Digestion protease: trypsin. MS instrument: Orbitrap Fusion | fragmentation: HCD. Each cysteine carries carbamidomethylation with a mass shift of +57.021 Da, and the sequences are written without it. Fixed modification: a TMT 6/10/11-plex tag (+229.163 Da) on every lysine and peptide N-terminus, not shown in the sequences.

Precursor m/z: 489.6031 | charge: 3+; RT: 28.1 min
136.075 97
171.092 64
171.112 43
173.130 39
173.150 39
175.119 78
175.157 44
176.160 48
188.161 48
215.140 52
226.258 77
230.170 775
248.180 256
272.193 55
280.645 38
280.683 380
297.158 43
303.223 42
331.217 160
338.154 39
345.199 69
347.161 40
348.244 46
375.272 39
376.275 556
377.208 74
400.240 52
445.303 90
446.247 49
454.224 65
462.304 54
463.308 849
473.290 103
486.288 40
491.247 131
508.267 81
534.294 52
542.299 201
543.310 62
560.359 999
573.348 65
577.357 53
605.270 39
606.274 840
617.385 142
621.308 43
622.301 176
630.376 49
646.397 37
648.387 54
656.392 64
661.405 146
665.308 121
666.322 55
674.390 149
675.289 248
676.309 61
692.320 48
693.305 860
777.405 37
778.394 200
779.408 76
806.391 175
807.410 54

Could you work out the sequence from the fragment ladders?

Taking the precursor at m/z 489.6031 with its charge of 3+, we get a neutral mass of 1465.787 Da.

Stepping through the y ions from the C-terminus, beginning from water plus a proton (19.018):
y1 376.275: +357.257 = K(+229.16)
y2 463.308: +87.033 = S
y3 560.359: +97.051 = P
y4 661.405: +101.046 = T
Mass difference, last y ion to MH+: 805.39 = a stretch that the mass alone does not identify

b-ion ladder, read starting at the N-terminus, from a single proton (1.007):
b1 331.217: +330.210 = T with the terminal +229.16
b2 491.247: +160.030 = C(+57.02)
b3 606.274: +115.027 = D
b4 693.305: +87.031 = S
b5 806.391: +113.086 = L/I

The assignment is TCDSITPSK, and calculation gives its mass as 1465.785 Da. The masses do not tell L from I, so that choice is not read from the ladders.

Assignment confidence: 0.99
Peaks accounted for:
y1 376.275
y2 463.308
y3 560.359
y3 2+ 280.683
y4 661.405
b1 331.217
b2 491.247
b3 606.274
b4 693.305
b5 806.391
b4-H2O 675.289
a1 303.223
a4 665.308
a5 778.394
int. IT 215.140
intact tag 230.170